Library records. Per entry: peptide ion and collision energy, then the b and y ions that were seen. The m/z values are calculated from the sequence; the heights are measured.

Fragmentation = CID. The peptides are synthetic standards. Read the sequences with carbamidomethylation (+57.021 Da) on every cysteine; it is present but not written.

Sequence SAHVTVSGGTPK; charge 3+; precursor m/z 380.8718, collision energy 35
> 201.621,"100" "y4++"
> 230.132,"200" "y5++"
> 244.166,"200" "y2"
> 248.629,"200" "b5++"
> 273.648,"10000" "y6++"
> 298.164,"1801" "b6++"
> 323.182,"1400" "y7++"
> 341.680,"1700" "b7++"
> 345.213,"200" "y3"
> 370.190,"500" "b8++"
> 395.204,"200" "b4"
> 402.235,"1100" "y4"
> 449.225,"100" "b10++"
> 459.256,"3301" "y5"
> 491.769,"100" "y10++"
> 496.251,"900" "b5"
> 497.751,"300" "b11++"
> 546.288,"3999" "y6"
> 595.320,"3201" "b6"
> 682.352,"300" "b7"

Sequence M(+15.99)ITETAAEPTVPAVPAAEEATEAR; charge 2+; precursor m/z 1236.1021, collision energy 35
> 676.326,"100" "y6"
> 734.339,"300" "b7"
> 805.369,"100" "y7"
> 863.382,"1400" "b8"
> 960.434,"100" "b9"
> 1044.496,"3999" "y10"
> 1061.482,"100" "b10"
> 1143.564,"1600" "y11"
> 1160.550,"2800" "b11"
> 1162.584,"600" "y23++"
> 1214.601,"200" "y12"
> 1311.654,"10000" "y13"
> 1328.640,"100" "b13"
> 1410.722,"700" "y14"
> 1427.709,"900" "b14"
> 1608.823,"5698" "y16"
> 1737.865,"600" "y17"
> 1808.902,"300" "y18"
> 1879.940,"100" "y19"

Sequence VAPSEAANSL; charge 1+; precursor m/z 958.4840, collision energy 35
> 475.251,"200" "y5"
> 484.240,"100" "b5"
> 555.277,"600" "b6"
> 604.294,"200" "y6"
> 626.314,"1200" "b7"
> 740.357,"1000" "b8"
> 788.378,"10000" "y8"
> 827.389,"1600" "b9"
> 859.416,"200" "y9"

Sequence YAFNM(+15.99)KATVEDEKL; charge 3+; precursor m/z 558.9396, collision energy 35
> 235.108,"1100" "b2"
> 260.197,"100" "y2"
> 366.692,"300" "y6++"
> 382.176,"400" "b3"
> 389.239,"1200" "y3"
> 417.216,"300" "y7++"
> 421.697,"500" "b7++"
> 472.221,"500" "b8++"
> 496.219,"200" "b4"
> 504.266,"900" "y4"
> 516.782,"400" "y9++"
> 521.755,"600" "b9++"
> 586.276,"300" "b10++"
> 590.300,"400" "y10++"
> 633.309,"1400" "y5"
> 643.254,"1400" "b5"
> 647.321,"1899" "y11++"
> 708.311,"400" "b12++"
> 720.856,"10000" "y12++"
> 732.377,"700" "y6"
> 756.374,"2200" "y13++"
> 771.349,"200" "b6"
> 772.359,"1000" "b13++"
> 833.425,"700" "y7"
> 842.387,"200" "b7"
> 904.462,"100" "y8"
> 943.434,"200" "b8"

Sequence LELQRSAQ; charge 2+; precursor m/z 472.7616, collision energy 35
> 147.076,"1200" "y1"
> 218.114,"400" "y2"
> 243.134,"5601" "b2"
> 305.146,"300" "y3"
> 351.698,"3701" "y6++"
> 356.218,"1100" "b3"
> 364.208,"300" "b6++"
> 399.727,"500" "b7++"
> 416.220,"3000" "y7++"
> 461.247,"2000" "y4"
> 484.277,"300" "b4"
> 589.305,"3101" "y5"
> 640.378,"1000" "b5"
> 702.389,"10000" "y6"
> 727.410,"700" "b6"
> 798.447,"4299" "b7"
> 831.432,"600" "y7"